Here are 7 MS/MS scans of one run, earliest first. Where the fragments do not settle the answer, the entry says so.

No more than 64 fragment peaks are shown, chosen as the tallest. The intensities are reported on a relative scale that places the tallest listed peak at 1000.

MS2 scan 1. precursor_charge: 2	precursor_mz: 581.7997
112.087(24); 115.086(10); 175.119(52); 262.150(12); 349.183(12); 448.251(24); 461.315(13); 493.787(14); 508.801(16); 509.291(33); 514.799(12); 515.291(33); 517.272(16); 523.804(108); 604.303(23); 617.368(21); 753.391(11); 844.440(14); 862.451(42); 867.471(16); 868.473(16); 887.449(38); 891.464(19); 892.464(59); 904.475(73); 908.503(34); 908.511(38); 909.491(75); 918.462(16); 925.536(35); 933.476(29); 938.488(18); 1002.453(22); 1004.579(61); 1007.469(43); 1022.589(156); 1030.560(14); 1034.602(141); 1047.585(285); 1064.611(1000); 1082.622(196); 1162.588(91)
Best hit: [TMTpro]-RSS[Phospho]VSSR, probability 75%; alternatively [TMTpro]-RS[Phospho]SVSSR, probability 15%
Same sequence; the site is what is uncertain.
Assigned peaks under the best match: 112.087 (immonium R-17), 175.119 (y1), 262.150 (y2), 349.183 (y3), 448.251 (y4), 461.315 (b1), 517.272 (y5-98), 604.303 (y6-98), 617.368 (b3-98), 1162.588 (precursor)

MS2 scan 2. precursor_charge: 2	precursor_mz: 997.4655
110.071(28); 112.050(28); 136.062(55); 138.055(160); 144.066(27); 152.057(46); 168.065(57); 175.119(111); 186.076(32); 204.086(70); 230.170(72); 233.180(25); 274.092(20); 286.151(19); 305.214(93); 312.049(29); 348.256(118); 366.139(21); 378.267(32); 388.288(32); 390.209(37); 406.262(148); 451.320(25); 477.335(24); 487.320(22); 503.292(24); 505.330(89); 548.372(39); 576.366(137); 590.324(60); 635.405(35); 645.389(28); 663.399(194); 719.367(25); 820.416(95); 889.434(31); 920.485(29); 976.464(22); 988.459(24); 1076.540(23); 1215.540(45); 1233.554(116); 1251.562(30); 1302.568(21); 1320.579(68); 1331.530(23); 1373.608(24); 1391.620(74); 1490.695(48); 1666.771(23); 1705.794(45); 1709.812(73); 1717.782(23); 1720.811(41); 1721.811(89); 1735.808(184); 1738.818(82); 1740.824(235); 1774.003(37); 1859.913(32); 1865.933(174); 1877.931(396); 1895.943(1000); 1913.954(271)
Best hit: [TMTpro]-TVASPC[Carbamidomethyl]SS[Phospho]TESLSQR, probability 75%; alternatively [TMTpro]-TVASPC[Carbamidomethyl]S[Phospho]STESLSQR, probability 20%
Same sequence; the site is what is uncertain.
Assigned peaks under the best match: 175.119 (y1), 286.151 (y2-17), 305.214 (whole tag), 378.267 (a1), 390.209 (y3), 406.262 (b1), 477.335 (a2), 487.320 (b2-18), 503.292 (y4), 505.330 (b2), 548.372 (a3), 576.366 (b3), 590.324 (y5), 635.405 (a4), 645.389 (b4-18), 663.399 (b4), 719.367 (y6), 820.416 (y7), 889.434 (y8-98), 920.485 (b6), 976.464 (y9-98), 988.459 (precursor-18^2+), 1076.540 (b8-98), 1233.554 (y11-98), 1320.579 (y12-98), 1331.530 (y11), 1391.620 (y13-98), 1490.695 (y14-98)

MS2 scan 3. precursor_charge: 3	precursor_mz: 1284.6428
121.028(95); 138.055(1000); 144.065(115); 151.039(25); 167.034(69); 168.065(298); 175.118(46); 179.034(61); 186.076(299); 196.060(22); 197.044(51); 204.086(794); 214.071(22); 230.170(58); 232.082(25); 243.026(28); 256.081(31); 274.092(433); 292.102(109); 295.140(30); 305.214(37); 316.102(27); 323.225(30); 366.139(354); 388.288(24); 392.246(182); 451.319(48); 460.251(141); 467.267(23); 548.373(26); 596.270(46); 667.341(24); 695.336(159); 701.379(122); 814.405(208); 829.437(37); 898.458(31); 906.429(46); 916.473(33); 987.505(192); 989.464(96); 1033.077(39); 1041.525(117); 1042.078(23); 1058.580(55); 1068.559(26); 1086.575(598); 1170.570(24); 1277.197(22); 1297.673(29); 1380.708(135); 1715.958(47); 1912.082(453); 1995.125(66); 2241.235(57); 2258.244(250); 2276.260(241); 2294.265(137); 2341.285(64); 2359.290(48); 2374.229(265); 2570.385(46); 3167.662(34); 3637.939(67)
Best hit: [TMTpro]-SPPDQSAVPNT[Phospho]PPST[Phospho]PVK[TMTpro]LEGGLPQEPTSR, probability 90%; alternatively [TMTpro]-SPPDQSAVPNT[Phospho]PPS[Phospho]TPVK[TMTpro]LEGGLPQEPTSR, probability 10%
Same sequence; the site is what is uncertain.
Assigned peaks under the best match: 175.118 (y1), 305.214 (whole tag), 392.246 (b1), 460.251 (y4), 596.270 (internal PPDQSA), 701.379 (b4), 814.405 (y7), 829.437 (b5), 898.458 (b6-18), 916.473 (b6), 987.505 (b7), 1041.525 (y10), 1058.580 (a8), 1068.559 (b8-18), 1086.575 (b8), 1170.570 (y11), 1297.673 (b10), 1380.708 (b11-98), 1715.958 (y13), 1912.082 (y15), 1995.125 (y16-98), 2276.260 (y19-98), 2374.229 (y19)

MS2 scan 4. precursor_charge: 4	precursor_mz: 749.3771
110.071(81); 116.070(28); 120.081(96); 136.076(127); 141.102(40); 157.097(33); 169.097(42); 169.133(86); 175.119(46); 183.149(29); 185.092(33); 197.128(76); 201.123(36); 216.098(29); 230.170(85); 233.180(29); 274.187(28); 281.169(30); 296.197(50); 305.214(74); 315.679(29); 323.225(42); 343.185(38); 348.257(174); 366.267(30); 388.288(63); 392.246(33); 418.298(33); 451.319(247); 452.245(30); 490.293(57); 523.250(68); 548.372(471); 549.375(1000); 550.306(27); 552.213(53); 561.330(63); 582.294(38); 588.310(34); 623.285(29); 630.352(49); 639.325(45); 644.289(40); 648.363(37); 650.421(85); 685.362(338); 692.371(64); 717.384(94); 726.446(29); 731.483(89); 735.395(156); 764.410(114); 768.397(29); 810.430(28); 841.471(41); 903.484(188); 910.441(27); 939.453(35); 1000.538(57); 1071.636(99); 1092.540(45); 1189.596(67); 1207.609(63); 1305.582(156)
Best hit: [TMTpro]-AGGASSPAPVVFTVGSPPSGTT[Phospho]PPQSTR, probability 75%; alternatively [TMTpro]-AGGASSPAPVVFTVGSPPS[Phospho]GTTPPQSTR, probability 5%; alternatively [TMTpro]-AGGASSPAPVVFTVGSPPSGT[Phospho]TPPQSTR, probability 5%
Same sequence; the site is what is uncertain.
Assigned peaks under the best match: 120.081 (immonium F), 175.119 (y1), 216.098 (internal GAS), 296.197 (internal PVV), 305.214 (whole tag), 343.185 (y6^2+), 348.257 (a1), 490.293 (b3), 561.330 (b4), 588.310 (y5), 630.352 (b5-18), 644.289 (y12-18^2+), 648.363 (b5), 685.362 (y6), 717.384 (b6-18), 735.395 (b6), 768.397 (y7-98), 903.484 (b8), 1000.538 (b9), 1207.609 (y12-98), 1305.582 (y12)

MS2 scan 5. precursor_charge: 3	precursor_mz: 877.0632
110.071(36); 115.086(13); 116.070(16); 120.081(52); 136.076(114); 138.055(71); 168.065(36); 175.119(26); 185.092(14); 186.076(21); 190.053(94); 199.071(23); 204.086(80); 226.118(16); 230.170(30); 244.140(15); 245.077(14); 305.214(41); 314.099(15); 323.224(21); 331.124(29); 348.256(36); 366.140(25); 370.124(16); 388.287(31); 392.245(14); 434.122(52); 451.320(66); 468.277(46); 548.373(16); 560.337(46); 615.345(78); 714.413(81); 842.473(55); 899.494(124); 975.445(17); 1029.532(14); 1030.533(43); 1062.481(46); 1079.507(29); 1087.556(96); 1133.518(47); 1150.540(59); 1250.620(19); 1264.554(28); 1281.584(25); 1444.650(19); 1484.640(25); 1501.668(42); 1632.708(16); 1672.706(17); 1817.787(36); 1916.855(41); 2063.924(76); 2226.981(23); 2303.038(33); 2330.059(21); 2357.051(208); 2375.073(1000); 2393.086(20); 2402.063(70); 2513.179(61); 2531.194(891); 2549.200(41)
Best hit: [TMTpro]-YFVQGMGYMASSC[Carbamidomethyl]MTRLS[Phospho]R, probability 70%; alternatively [TMTpro]-YFVQGMGYMASSC[Carbamidomethyl]MT[Phospho]RLSR, probability 10%; alternatively [TMTpro]-YFVQGMGYMASS[Phospho]C[Carbamidomethyl]MTRLSR, probability 10%; alternatively [TMTpro]-YFVQGMGYMAS[Phospho]SC[Carbamidomethyl]MTRLSR, probability 5%
Same sequence; the site is what is uncertain.
Assigned peaks under the best match: 120.081 (immonium F), 136.076 (immonium Y), 175.119 (y1), 244.140 (y2-98), 305.214 (whole tag), 468.277 (b1), 615.345 (b2), 714.413 (b3), 842.473 (b4), 899.494 (b5), 1030.533 (b6), 1079.507 (y9-98), 1087.556 (b7), 1150.540 (y10-98), 1250.620 (b8), 1281.584 (y11-98), 1444.650 (y12-98), 1501.668 (y13-98), 1632.708 (y14-98), 1817.787 (y16-98), 1916.855 (y17-98), 2063.924 (y18-98)

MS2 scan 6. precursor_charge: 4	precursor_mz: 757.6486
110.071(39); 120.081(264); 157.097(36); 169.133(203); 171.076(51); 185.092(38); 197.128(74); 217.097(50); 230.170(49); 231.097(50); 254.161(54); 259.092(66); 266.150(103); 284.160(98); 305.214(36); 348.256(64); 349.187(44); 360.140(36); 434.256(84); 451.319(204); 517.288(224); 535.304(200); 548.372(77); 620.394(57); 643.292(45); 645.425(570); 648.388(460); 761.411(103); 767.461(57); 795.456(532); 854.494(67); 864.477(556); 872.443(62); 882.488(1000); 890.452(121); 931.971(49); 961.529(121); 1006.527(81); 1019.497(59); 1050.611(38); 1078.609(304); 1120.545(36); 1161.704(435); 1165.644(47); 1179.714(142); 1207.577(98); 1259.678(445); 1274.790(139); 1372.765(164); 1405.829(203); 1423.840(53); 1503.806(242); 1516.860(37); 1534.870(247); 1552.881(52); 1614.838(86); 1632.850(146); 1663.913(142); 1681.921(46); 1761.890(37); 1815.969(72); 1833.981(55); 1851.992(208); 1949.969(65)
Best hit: [TMTpro]-ETLFSPVSTEEMLPRPPS[Phospho]PPK[TMTpro], probability 99%
Assigned peaks: 120.081 (immonium F), 157.097 (internal SP-28), 169.133 (internal PV-28), 185.092 (internal SP), 197.128 (internal PV), 231.097 (internal TE), 254.161 (internal PR), 259.092 (internal EE), 266.150 (internal SPV-18), 284.160 (internal SPV), 305.214 (whole tag), 360.140 (internal TEE), 434.256 (b1), 451.319 (y1), 517.288 (b2-18), 535.304 (b2), 548.372 (y2), 620.394 (a3), 643.292 (internal PVSTEE), 645.425 (y3), 648.388 (b3), 767.461 (a4), 795.456 (b4), 854.494 (a5), 864.477 (b5-18), 872.443 (y12-18^2+), 882.488 (b5), 931.971 (y13^2+), 961.529 (b6-18), 1006.527 (y6), 1050.611 (a7), 1078.609 (b7), 1161.704 (y8-98), 1165.644 (b8), 1259.678 (y8), 1274.790 (y9-98), 1372.765 (y9), 1405.829 (y10-98), 1503.806 (y10), 1534.870 (y11-98), 1614.838 (y11-18), 1632.850 (y11), 1663.913 (y12-98), 1761.890 (y12), 1851.992 (y14-98), 1949.969 (y14)

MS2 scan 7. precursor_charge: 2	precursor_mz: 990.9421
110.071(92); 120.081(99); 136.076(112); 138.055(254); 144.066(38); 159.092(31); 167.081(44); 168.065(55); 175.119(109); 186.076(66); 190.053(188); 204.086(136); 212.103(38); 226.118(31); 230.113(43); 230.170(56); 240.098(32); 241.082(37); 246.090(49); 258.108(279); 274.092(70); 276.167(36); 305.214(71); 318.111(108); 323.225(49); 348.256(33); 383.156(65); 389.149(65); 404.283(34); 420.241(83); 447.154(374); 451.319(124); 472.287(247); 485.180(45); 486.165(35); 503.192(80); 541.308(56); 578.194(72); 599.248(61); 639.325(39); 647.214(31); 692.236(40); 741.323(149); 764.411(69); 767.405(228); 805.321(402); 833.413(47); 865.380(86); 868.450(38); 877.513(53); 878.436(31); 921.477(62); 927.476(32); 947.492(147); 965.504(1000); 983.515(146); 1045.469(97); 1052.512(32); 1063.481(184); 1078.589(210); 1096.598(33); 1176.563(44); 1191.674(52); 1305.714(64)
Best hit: [Acetyl]-M[Oxidation]QEMNLLPTPES[Phospho]PVTR, probability 99%
Assigned peaks: 175.119 (y1), 190.053 (b1), 230.113 (internal QE-28), 240.098 (internal QE-18), 246.090 (internal MN), 258.108 (internal QE), 276.167 (y2), 318.111 (b2), 383.156 (b3-64), 389.149 (internal QEM), 447.154 (b3), 472.287 (y4), 503.192 (internal QEMN), 541.308 (y5-98), 578.194 (b4), 692.236 (b5), 741.323 (b6-64), 767.405 (y7-98), 805.321 (b6), 865.380 (y7), 868.450 (y8-98), 965.504 (y9-98), 1045.469 (y9-18), 1052.512 (b9-64), 1063.481 (y9), 1078.589 (y10-98), 1176.563 (y10), 1191.674 (y11-98), 1305.714 (y12-98)

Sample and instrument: The specimen is from Rattus norvegicus. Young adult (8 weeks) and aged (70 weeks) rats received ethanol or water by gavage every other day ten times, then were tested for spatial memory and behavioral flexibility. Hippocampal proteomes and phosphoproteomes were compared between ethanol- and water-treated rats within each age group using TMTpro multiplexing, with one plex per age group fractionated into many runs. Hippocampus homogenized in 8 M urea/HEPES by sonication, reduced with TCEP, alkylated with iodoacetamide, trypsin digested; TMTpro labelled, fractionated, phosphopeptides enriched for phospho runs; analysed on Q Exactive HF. Sample conditions: material: hippocampus; time: aged (70 weeks old at start); extract: phosphopeptide enrichment; tmt mix: ethanol gavage and water gavage rats; fraction: 5. The digest was prepared with trypsin. MS used: Q Exactive HF.